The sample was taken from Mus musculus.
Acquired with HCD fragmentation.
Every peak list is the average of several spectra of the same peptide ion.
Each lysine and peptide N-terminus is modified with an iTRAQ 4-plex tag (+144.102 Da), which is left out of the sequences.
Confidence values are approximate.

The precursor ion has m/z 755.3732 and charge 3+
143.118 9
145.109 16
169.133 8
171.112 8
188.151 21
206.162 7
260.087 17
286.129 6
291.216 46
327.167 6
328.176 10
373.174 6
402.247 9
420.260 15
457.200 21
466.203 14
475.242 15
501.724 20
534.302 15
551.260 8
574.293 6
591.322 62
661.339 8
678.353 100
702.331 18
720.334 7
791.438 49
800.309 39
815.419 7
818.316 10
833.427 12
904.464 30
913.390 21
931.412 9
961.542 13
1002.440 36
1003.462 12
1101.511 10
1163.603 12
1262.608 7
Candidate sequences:
1. GGS[+79.9663]FSGTLAVSDGLLSGNEK [favoured]
2. GGSFS[+79.9663]GTLAVSDGLLSGNEK [outside chance]
The peaks do not settle the modification site.
From protein: Keratin, type I cytoskeletal 19 (Krt19, P19001)
Marked peaks for the first candidate: 678.353 -> y5, 591.322 -> y4, 791.438 -> y6, 291.216 -> y1, 800.309 -> b7-H2O, 1002.440 -> b9, 904.464 -> b9-H3PO4, 913.390 -> b8-H2O, 260.087 -> int SDG, 145.109 -> intact tag, 420.260 -> y2, 475.242 -> b4-H3PO4, 534.302 -> y3, 961.542 -> y8, 1163.603 -> y10, 833.427 -> b8-H3PO4, 1101.511 -> b10, 818.316 -> b7, 328.176 -> b3-H3PO4, 402.247 -> y2-H2O, 143.118 -> int AV-CO, 931.412 -> b8, 171.112 -> int AV, 1262.608 -> b13-H3PO4, 720.334 -> b7-H3PO4, 574.293 -> y4-NH3, 373.174 -> int AVSD